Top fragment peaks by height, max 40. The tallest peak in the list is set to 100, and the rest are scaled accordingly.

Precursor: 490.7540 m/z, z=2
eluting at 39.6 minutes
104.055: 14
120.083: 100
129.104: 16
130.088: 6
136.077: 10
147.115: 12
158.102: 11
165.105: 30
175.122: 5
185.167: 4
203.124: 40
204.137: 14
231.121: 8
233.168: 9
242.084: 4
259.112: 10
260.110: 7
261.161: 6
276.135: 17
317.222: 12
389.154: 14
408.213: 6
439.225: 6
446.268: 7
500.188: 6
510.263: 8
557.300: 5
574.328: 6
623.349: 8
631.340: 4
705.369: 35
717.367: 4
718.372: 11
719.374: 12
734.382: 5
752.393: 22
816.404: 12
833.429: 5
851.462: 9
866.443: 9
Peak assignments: y1 +K at 147.115, y2 +G at 204.137, y3 +I at 317.222, y4 +E at 446.268, y5 +Q at 574.328, y6 +M at 705.369, y7 +Q at 833.429, b2 +FQ at 276.135, y1-H2O at 129.104, y1-NH3 at 130.088, y5-NH3 at 557.300, y7-NH3 at 816.404, y7-H2O²⁺ at 408.213, b2-NH3 at 259.112, int QM at 260.110, int MQE at 389.154, imm. M at 104.055, imm. F at 120.083
Peptide: FQMQEIGK 99%
Chemical formula: C43H69N11O13S | Calculated mass: 979.4797 Da | Error: +14.0 ppm | Matched intensity: 56% | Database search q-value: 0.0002

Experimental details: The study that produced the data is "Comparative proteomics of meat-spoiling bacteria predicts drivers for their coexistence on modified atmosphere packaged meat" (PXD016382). Cleaved with trypsin. The peptide ions were fragmented by HCD; the mass spectrometer was Q Exactive HF-X.